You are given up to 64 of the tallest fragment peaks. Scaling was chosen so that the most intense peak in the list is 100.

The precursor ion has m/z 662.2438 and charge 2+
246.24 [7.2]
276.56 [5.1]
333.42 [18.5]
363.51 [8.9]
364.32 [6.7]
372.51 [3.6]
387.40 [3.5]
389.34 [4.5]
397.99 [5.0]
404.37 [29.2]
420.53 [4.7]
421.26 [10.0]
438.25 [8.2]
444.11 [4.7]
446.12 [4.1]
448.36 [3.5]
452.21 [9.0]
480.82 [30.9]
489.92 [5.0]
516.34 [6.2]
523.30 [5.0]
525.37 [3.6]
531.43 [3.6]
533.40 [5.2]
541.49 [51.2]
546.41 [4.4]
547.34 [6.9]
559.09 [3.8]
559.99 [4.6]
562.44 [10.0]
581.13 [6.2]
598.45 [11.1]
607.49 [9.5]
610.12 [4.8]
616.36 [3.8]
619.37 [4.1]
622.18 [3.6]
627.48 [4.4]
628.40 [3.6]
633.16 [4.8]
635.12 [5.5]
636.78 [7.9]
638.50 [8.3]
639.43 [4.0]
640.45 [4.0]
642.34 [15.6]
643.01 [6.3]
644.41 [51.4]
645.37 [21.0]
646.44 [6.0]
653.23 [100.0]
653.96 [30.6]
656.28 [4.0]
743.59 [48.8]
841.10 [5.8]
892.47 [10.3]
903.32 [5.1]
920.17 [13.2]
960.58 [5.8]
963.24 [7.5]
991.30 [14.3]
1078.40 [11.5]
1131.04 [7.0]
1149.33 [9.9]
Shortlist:
1. C(pyrocam)GYGC(cam)SDHASAR (moderate, 75%)
2. none of these (very low, 25%)
Interpreted peaks:
246.24 [7.2] y2
276.56 [5.1] ?
333.42 [18.5] y3
363.51 [8.9] y7-H2O 2+
364.32 [6.7] ?
372.51 [3.6] ?
387.40 [3.5] y4-NH3
389.34 [4.5] ?
397.99 [5.0] ?
404.37 [29.2] y4
420.53 [4.7] ?
421.26 [10.0] b4
438.25 [8.2] ?
444.11 [4.7] ?
446.12 [4.1] ?
448.36 [3.5] ?
452.21 [9.0] ?
480.82 [30.9] y9 2+
489.92 [5.0] ?
516.34 [6.2] ?
523.30 [5.0] y5-H2O
525.37 [3.6] ?
531.43 [3.6] ?
533.40 [5.2] ?
541.49 [51.2] y5
546.41 [4.4] ?
547.34 [6.9] ?
559.09 [3.8] ?
559.99 [4.6] ?
562.44 [10.0] y10 2+
581.13 [6.2] b5
598.45 [11.1] ?
607.49 [9.5] ?
610.12 [4.8] ?
616.36 [3.8] ?
619.37 [4.1] ?
622.18 [3.6] ?
627.48 [4.4] ?
628.40 [3.6] ?
633.16 [4.8] ?
635.12 [5.5] ?
636.78 [7.9] ?
638.50 [8.3] y6-H2O
639.43 [4.0] ?
640.45 [4.0] ?
642.34 [15.6] ?
643.01 [6.3] ?
644.41 [51.4] ?
645.37 [21.0] ?
646.44 [6.0] ?
653.23 [100.0] p-H2O 2+
653.96 [30.6] ?
656.28 [4.0] ?
743.59 [48.8] y7
841.10 [5.8] ?
892.47 [10.3] a8
903.32 [5.1] ?
920.17 [13.2] b8
960.58 [5.8] y9
963.24 [7.5] ?
991.30 [14.3] b9
1078.40 [11.5] b10
1131.04 [7.0] ?
1149.33 [9.9] b11

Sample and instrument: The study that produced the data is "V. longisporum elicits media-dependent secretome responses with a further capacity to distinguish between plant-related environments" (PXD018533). Organism of origin: Verticillium longisporum. Experimental condition: strain: Vl43; material: culture supernatant (exoproteome); medium: simulated xylem medium; time: 4 days in test medium after 4 days pre-culture. Protease: trypsin. These are CID spectra acquired on LTQ Orbitrap Velos. Fragment tolerance: 0.5 m/z.